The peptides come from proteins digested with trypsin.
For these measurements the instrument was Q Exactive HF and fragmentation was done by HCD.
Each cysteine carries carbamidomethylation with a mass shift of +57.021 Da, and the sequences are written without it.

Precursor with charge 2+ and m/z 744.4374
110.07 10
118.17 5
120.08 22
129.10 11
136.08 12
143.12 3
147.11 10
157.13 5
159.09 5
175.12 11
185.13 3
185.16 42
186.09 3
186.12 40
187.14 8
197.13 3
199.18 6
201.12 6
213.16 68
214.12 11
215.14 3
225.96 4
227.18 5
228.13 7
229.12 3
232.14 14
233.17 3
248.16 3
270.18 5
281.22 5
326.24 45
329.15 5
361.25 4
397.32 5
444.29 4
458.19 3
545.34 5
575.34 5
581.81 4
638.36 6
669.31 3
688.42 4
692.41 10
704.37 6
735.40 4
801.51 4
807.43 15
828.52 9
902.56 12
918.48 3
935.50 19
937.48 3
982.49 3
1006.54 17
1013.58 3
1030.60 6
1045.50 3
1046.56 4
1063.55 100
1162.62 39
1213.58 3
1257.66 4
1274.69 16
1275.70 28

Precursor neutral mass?
By the relation M = (m/z − 1.00728) × 2, M is 1486.860 Da.

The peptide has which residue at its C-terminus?
R = arginine.

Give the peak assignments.
175.12: y1 +R; 232.14: y2 +G; 444.29: y4 +LV; 545.34: y5 +T; 692.41: y6 +F; 807.43: y7 +D; 935.50: y8 +Q; 1006.54: y9 +A; 1063.55: y10 +G; 1162.62: y11 +V; 581.81: y11++; 1275.70: y12 +L; 638.36: y12++; 213.16: b2 +VL; 326.24: b3 +L; 185.16: a2; 187.14: TL-CO internal; 197.13: TL-H2O internal; 199.18: LL-CO internal; 215.14: TL internal; 227.18: LL internal; 228.13: VGA internal; 270.18: LVG internal; 120.08: imm. F

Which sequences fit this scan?
VLLVGAQDFTLVGR - 99%